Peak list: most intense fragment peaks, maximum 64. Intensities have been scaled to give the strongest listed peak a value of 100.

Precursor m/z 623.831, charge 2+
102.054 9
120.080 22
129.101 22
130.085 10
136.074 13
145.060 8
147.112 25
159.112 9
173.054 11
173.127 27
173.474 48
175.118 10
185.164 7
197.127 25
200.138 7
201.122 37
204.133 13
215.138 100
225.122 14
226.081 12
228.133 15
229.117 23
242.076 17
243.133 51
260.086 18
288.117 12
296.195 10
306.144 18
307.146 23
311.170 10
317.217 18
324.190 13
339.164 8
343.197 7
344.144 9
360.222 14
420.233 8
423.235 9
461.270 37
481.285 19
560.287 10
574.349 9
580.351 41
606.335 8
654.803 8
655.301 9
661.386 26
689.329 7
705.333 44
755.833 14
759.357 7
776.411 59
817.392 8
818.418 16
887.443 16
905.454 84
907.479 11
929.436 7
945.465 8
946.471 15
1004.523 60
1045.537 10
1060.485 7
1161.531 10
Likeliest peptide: ELVEDSITNVK
Confidence: high, 99%
Chemical formula: C53H91N13O21
Monoisotopic mass: 1245.6452 Da
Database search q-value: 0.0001
Source protein: Protein-L-isoaspartate O-methyltransferase (ROHU_026094, A0A498MN94)
Observed mass: 1245.647 Da
Order not shown by the fragments: E1-L2, N9-V10
Ions assigned: a(1) at 102.05 | y(1)-H2O at 129.10 | y(1)-NH3 at 130.09 | y(1) at 147.11 | int. SI-CO at 173.13 | int. SI at 201.12 | a(2) at 215.14 | b(2)-H2O at 225.12 | int. VE at 229.12 | b(2) at 243.13 | b(3)-H2O at 324.19 | y(3)-NH3 at 343.20 | int. VED at 344.14 | y(3) at 360.22 | y(4) at 461.27 | y(5) at 574.35 | y(6) at 661.39 | y(7) at 776.41 | y(8) at 905.45 | y(9) at 1004.52

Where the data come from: The sample under study is from Labeo rohita. Proteins were subjected to digestion with trypsin. The mass spectrometer used was Orbitrap Fusion, with HCD as the fragmentation method.